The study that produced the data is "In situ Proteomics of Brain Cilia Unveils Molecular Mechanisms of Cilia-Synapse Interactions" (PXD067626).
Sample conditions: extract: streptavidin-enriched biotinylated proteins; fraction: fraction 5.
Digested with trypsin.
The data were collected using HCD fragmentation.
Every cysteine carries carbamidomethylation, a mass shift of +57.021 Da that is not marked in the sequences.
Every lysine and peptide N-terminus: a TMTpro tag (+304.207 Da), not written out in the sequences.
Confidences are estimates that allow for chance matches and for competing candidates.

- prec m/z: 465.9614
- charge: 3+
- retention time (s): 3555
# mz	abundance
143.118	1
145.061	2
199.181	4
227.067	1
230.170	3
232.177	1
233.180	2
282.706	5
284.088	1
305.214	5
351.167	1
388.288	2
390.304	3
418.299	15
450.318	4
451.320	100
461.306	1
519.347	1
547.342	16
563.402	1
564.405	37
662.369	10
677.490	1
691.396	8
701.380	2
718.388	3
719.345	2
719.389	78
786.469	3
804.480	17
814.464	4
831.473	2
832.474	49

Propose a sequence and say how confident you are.
LEDGLIK - 0.99

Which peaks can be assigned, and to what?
{"y2++": 282.706, "intact tag": 305.214, "a1": 390.304, "b1": 418.299, "y1": 451.320, "a2": 519.347, "b2": 547.342, "y2": 564.405, "b3": 662.369, "y3": 677.490, "a4": 691.396, "b4-H2O": 701.380, "b4": 719.389, "a5": 804.480, "b5-H2O": 814.464, "b5": 832.474}

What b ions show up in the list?
b1, b2, b3, b4 and b5.